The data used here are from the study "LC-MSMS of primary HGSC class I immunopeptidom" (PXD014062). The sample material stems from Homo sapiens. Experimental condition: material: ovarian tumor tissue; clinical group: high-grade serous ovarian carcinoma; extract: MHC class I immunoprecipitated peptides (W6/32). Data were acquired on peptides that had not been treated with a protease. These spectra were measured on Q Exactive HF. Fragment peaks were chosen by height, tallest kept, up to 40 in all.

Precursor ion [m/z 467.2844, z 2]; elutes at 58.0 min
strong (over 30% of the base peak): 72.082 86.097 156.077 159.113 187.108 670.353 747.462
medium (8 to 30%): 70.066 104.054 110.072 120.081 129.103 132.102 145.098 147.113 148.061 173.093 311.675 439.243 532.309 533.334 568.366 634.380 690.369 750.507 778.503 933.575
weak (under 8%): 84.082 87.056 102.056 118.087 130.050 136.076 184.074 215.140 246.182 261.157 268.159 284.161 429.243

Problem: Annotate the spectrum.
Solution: 159.11: a2 | 86.10: imm(L/I) | 72.08: imm(V) | 747.46: y7 | 187.11: b2 | 634.38: y6 | 533.33: y5 | 129.10: y1-H2O | 147.11: y1 | 84.08: imm(K-NH3) | 215.14: y4-NH3 2+ | 246.18: y2

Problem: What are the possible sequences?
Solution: SVLTSSLVK
Reliability: 0.99